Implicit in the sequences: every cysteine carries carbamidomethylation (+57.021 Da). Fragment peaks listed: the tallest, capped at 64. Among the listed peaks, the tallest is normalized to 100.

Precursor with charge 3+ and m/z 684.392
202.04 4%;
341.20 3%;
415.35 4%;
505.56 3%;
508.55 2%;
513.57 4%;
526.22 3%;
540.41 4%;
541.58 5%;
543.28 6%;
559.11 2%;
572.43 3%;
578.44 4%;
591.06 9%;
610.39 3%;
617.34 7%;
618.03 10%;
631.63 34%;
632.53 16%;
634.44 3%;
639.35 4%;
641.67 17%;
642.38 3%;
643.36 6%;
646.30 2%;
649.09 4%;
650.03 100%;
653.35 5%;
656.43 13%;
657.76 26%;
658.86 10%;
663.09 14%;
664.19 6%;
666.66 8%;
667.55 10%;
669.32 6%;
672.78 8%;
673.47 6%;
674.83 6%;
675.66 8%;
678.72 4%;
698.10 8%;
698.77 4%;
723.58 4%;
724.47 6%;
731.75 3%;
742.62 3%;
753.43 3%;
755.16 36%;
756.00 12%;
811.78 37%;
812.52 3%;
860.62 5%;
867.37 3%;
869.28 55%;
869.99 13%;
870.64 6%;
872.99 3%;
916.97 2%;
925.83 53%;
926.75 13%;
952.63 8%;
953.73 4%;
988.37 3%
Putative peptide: SNLDINLTTGGNKPILKPR
Conf.: 0.99
Other candidates: none in contention
Monoisotopic mass: 2050.1535 Da
Matched intensity: 35%
Backbone bonds with an ion: 9 of 18
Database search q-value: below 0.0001
Precursor neutral mass: 2050.154 Da
Residues the ladder does not order: S1-N2, G10-K13, P14-R19
Fragment assignments: 723.58 -> y6+, 540.41 -> y10++, 591.06 -> y11++, 641.67 -> y12++, 698.10 -> y13++, 755.16 -> y14++, 811.78 -> y15++, 869.28 -> y16++, 925.83 -> y17++, 202.04 -> b2+, 543.28 -> b5+, 526.22 -> b5-NH3+, 639.35 -> b6-H2O+

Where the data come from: The biological material was derived from Eubacterium limosum. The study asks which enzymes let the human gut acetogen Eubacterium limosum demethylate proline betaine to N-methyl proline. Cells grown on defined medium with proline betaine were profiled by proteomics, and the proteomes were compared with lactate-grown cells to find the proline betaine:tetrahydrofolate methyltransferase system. Anaerobic cultures harvested at OD600 0.45; cryogrinding, RIPA and urea/thiourea lysis, TCA precipitation, trypsin digestion; 2D LC (high-pH C18, 8 fractions, then low-pH C18) on Orbitrap Fusion with CID/ETD ion-trap MS2. Sample details: strain: ATCC 8486; material: cells; medium: defined medium with 50 mM proline betaine; treatment: growth substrate proline betaine. Protease for the digest: trypsin. Mass spectrometer used: Orbitrap Fusion. Fragment tolerance: 0.5 m/z.